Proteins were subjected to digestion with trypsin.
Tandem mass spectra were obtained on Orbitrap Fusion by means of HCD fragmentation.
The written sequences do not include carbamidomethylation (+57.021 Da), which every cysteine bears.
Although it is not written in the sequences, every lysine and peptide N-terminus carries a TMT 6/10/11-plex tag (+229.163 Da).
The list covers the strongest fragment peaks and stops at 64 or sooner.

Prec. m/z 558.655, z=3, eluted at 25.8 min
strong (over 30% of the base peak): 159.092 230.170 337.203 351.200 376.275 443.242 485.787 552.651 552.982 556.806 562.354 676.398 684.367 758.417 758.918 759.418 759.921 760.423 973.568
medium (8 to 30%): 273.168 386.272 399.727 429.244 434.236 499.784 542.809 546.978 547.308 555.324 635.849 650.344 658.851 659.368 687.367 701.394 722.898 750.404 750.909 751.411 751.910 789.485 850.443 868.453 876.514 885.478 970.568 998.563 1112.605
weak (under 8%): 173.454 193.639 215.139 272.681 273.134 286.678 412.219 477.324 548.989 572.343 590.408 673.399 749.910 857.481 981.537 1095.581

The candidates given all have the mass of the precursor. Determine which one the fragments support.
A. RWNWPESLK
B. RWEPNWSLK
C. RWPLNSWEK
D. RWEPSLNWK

Option D: RWEPSLNWK. b and y ions matched to peaks: 5 for A, 10 for B, 5 for C and 18 for D.

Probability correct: 99%
Fragment ions:
| m/z | ion |
|---|---|
| 676.40 | y3 |
| 376.28 | y1 |
| 552.98 | p-NH3+++ |
| 562.35 | y2 |
| 351.20 | b3++ |
| 556.81 | b7++ |
| 684.37 | b3-NH3 |
| 443.24 | b5++ |
| 973.57 | y6 |
| 230.17 | whole tag |
| 552.65 | p-H2O+++ |
| 159.09 | immonium W |
| 868.45 | b5-NH3 |
| 885.48 | b5 |
| 499.78 | b6++ |
| 1112.61 | b7 |
| 659.37 | y3-NH3 |
| 701.39 | b3 |
| 789.49 | y4 |
| 273.17 | y2-NH3++ |
| 998.56 | b6 |
| 399.73 | b4++ |
| 876.51 | y5 |
| 970.57 | a6 |
| 635.85 | y8-H2O++ |
| 434.24 | b5-H2O++ |
| 542.81 | y7-H2O++ |
| 555.32 | b2-NH3 |
| 386.27 | b1 |
| 857.48 | a5 |
| 981.54 | b6-NH3 |
| 673.40 | a3 |
| 412.22 | int(PSLN) |
| 193.64 | b1++ |
| 1095.58 | b7-NH3 |
| 286.68 | b2++ |